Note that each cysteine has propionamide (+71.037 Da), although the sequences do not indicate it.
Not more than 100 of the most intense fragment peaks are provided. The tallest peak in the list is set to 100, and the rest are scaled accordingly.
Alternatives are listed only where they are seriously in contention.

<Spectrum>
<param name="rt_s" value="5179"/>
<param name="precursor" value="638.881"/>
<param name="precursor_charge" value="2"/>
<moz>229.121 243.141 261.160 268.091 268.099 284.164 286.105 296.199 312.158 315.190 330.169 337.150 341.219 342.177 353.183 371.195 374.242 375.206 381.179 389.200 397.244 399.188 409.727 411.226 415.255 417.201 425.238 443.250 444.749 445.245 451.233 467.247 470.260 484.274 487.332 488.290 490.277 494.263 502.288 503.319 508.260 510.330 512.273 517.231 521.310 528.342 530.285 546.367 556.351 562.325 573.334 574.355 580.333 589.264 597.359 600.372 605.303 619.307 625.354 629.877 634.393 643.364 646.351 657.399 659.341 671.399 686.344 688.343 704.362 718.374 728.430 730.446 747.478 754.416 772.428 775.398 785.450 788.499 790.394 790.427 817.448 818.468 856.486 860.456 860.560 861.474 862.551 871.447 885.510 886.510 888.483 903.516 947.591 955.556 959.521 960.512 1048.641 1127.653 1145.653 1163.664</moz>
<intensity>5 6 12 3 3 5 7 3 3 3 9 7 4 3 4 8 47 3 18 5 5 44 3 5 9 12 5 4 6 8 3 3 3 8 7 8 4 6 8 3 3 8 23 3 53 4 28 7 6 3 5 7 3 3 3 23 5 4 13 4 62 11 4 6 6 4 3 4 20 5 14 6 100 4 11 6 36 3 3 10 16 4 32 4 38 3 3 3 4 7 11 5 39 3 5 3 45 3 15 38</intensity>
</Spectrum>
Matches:
1) LSLESILFLNK [moderate, 70%]
Neutral mass: 1275.747 Da
Identified fragments: 261.160 (y2), 296.199 (b3-H2O), 312.158 (int. SLE-H2O), 330.169 (int. SLE), 374.242 (y3), 375.206 (int. FLN), 415.255 (a4), 417.201 (int. SLES), 425.238 (b4-H2O), 443.250 (b4), 487.332 (int. ILFL), 488.290 (int. LFLN), 502.288 (a5), 512.273 (b5-H2O), 521.310 (y4), 530.285 (b5), 573.334 (y10-H2O++), 625.354 (b6-H2O), 629.877 (precursor-H2O++), 634.393 (y5), 643.364 (b6), 730.446 (y6-NH3), 747.478 (y6), 885.510 (b8-H2O), 903.516 (b8), 1145.653 (y10-H2O), 1163.664 (y10)

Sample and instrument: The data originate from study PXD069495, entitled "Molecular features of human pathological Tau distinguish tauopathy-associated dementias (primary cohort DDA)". Species: Homo sapiens. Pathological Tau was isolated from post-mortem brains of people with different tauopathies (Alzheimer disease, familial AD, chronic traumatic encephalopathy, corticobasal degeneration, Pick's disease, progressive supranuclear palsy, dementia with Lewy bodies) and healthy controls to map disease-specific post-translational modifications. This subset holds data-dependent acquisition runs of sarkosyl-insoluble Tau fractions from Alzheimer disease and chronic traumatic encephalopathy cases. The enzyme used for digestion was trypsin. Analysis was carried out on timsTOF Pro.